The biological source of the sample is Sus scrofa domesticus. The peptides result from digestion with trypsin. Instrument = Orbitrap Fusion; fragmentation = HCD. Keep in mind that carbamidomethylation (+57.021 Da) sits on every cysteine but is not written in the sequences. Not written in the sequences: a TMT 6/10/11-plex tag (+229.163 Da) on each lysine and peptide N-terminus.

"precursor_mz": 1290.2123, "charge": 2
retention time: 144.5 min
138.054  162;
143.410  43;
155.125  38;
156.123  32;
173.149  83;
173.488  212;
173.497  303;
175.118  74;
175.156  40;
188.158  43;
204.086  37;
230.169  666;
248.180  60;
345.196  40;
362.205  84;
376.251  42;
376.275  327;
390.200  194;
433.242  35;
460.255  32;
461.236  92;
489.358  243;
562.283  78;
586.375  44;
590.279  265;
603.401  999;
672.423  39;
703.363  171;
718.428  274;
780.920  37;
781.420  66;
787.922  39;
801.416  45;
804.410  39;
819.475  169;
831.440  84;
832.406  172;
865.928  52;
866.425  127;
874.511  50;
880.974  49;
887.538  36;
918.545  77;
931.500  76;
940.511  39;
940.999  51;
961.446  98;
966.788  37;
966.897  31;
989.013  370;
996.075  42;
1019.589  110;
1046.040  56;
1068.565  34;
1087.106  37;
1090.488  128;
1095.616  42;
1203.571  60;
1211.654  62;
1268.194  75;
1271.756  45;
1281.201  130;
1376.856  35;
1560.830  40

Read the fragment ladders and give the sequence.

Given a precursor m/z of 1290.2123 and a charge of 2+, the neutral mass equals 2578.410 Da.

y series, read from the C-terminus, beginning at water plus a proton (19.018):
y1 376.275: +357.257 = K(+229.16)
y2 489.358: +113.083 = L/I
y3 603.401: +114.043 = N
y4 718.428: +115.027 = a mass that would fit D
y5 819.475: +101.047 = T
y6 918.545: +99.070 = V
y7 1019.589: +101.044 = T
y8 1376.856: +357.267 = K(+229.16)
Last y ion to MH+: 1202.56 = a gap of unknown composition

Reading from the N-terminal end, the b series starts at a proton (1.007):
b1 390.200: +389.193 = C(+57.02) with the terminal +229.16
b2 461.236: +71.036 = A
b3 590.279: +129.043 = E
b4 703.363: +113.084 = L/I
b5 832.406: +129.043 = E
b6 961.446: +129.040 = E
b7 1090.488: +129.042 = E
b8 1203.571: +113.083 = L/I
b9 1560.830: +357.259 = K(+229.16)

So far the sequence reads CAELEEELKTVT<115.027>NLK, with masses in place of the unread parts. L is written for L/I.

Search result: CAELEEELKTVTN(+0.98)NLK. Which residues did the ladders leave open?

- N(+0.98): calculated 115.027, observed 115.027
Whole peptide: calculated 2578.413 Da, measured 2578.410.

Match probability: 99%
Interpreted peaks:
230.17 → whole tag
362.21 → a1
376.28 → y1
390.20 → b1
433.24 → a2
461.24 → b2
489.36 → y2
562.28 → a3
586.38 → y3-NH3
590.28 → b3
603.40 → y3
703.36 → b4
718.43 → y4
780.92 → b9++
781.42 → b9++ 13C
804.41 → a5
819.48 → y5
831.44 → b10++
832.41 → b5
874.51 → y11++
880.97 → b11++
918.55 → y6
931.50 → b12++
961.45 → b6
989.01 → b13++
1019.59 → y7
1046.04 → b14++
1087.11 → y15-NH3++
1090.49 → b7
1095.62 → y15++
1203.57 → b8
1281.20 → parent-H2O++
1376.86 → y8
1560.83 → b9